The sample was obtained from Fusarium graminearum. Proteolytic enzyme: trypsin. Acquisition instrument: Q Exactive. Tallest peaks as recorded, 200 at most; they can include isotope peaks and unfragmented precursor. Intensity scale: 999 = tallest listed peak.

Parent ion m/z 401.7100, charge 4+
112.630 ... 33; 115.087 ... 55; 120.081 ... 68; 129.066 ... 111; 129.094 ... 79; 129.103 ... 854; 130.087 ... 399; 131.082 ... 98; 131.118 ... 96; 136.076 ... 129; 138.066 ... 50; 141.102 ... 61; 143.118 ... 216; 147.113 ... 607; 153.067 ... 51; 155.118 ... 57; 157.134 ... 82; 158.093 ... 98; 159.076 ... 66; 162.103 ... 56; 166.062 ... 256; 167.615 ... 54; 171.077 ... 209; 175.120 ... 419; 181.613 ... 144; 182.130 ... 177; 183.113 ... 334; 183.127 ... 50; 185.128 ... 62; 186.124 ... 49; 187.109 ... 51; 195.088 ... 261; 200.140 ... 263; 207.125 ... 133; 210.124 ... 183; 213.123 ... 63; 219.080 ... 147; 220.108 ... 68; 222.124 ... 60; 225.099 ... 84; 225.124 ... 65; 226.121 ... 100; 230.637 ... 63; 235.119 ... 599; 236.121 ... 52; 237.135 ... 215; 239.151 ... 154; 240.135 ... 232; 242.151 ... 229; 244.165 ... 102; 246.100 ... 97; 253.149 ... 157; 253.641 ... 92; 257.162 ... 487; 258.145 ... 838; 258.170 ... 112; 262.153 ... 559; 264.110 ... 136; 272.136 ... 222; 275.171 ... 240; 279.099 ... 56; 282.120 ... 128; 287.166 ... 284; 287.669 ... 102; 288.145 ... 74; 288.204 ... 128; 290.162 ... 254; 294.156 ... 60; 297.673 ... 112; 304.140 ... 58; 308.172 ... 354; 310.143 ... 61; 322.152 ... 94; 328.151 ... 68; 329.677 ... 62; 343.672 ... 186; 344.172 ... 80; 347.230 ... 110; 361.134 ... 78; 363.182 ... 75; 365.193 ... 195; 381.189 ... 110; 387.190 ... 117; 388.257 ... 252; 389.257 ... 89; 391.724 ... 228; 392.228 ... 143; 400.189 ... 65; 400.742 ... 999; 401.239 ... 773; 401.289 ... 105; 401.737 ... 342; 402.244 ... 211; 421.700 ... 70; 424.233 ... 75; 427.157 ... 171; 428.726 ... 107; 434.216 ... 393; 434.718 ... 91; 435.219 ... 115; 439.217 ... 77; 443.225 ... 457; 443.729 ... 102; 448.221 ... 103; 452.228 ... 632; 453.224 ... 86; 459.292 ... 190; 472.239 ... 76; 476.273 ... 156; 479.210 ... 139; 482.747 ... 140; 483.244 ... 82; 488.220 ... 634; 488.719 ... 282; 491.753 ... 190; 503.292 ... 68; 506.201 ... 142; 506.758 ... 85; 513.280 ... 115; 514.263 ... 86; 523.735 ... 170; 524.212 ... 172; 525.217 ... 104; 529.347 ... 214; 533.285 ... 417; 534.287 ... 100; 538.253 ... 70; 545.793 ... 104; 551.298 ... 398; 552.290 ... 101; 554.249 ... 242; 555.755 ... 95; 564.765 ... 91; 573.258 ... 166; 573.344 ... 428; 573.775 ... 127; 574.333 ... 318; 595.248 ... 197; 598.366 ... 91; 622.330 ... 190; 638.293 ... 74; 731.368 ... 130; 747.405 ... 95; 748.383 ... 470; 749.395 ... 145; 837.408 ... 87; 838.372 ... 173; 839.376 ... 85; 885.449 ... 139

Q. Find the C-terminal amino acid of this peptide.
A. K (lysine).

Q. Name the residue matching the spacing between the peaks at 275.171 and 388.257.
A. The spacing comes out at 113.086. That corresponds to leucine or isoleucine (L/I), residue mass 113.084.

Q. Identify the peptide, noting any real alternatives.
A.
1. AVHGSVAPHSSDALQK (almost certain)

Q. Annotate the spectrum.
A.
129.10: y_1-H2O
130.09: y_1-NH3
143.12: a_2
147.11: y_1
257.16: y_2-H2O
258.15: y_2-NH3
264.11: int(HGS-H2O)
275.17: y_2
282.12: int(HGS)
290.16: b_3-H2O
294.16: int(VHG)
304.14: int(PHS-H2O)
308.17: b_3
322.15: int(PHS)
361.13: int(SSDA)
365.19: b_4
381.19: int(VHGS)
387.19: int(SDAL)
388.26: y_3
389.26: y_3 isotope
424.23: a_5
427.16: int(HSSD)
428.73: b_9^2
434.22: b_5-H2O
435.22: b_5-H2O isotope
443.23: y_8^2
443.73: y_8^2 isotope
452.23: b_5
459.29: y_4
472.24: b_10^2
482.75: y_9-H2O^2
491.75: y_9^2
506.76: b_11-H2O^2
524.21: int(PHSSD)
525.22: int(PHSSD) isotope
533.29: b_6-H2O
534.29: b_6-H2O isotope
551.30: b_6
595.25: int(PHSSDA)
622.33: b_7
731.37: y_7-NH3
748.38: y_7
885.45: y_8

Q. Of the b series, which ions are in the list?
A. b3, b4, b5, b6, b7, b9 and b10.